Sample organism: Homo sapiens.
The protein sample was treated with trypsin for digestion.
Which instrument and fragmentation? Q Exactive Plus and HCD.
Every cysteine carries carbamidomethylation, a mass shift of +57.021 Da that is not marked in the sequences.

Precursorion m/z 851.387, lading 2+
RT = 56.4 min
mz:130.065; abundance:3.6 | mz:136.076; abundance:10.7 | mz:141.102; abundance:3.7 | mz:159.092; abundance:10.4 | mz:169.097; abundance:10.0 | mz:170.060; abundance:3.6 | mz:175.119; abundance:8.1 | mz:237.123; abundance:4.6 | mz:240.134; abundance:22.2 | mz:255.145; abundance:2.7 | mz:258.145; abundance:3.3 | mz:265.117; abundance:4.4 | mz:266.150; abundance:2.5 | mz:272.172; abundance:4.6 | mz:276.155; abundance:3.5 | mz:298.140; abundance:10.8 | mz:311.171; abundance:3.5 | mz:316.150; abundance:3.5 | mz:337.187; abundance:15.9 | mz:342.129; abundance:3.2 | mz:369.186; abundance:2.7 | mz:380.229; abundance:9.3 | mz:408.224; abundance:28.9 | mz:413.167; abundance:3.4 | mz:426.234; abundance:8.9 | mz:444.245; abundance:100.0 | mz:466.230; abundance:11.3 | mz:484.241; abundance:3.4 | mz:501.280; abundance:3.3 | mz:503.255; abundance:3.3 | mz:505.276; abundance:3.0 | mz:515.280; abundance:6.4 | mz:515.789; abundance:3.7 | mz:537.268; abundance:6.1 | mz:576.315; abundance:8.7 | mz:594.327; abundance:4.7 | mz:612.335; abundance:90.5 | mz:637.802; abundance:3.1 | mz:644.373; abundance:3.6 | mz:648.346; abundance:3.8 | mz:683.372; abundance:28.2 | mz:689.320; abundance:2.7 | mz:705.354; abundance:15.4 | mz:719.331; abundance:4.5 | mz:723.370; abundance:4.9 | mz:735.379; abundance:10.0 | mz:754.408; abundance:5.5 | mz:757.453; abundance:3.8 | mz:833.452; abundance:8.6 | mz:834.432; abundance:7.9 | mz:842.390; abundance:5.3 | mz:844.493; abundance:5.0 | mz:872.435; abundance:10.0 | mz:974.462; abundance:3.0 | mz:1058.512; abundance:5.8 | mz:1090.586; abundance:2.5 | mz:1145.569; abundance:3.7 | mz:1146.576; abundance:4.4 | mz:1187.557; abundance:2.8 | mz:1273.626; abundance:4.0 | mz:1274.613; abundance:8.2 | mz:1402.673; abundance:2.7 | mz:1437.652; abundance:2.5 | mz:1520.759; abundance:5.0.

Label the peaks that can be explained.
y1 (175.119); y2 (272.172); y4 (501.280); y5 (648.346); y6 (735.379); y7 (872.435); y8 (1058.512); y9 (1187.557); y10^2 (637.802); y11 (1437.652); y11^2 (719.331); b2 (265.117); y2-17 (255.145); a2 (237.123); imm. Y (136.076); imm. W (159.092)

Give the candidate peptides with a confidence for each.
  YTYSEWHSFTQPR, confident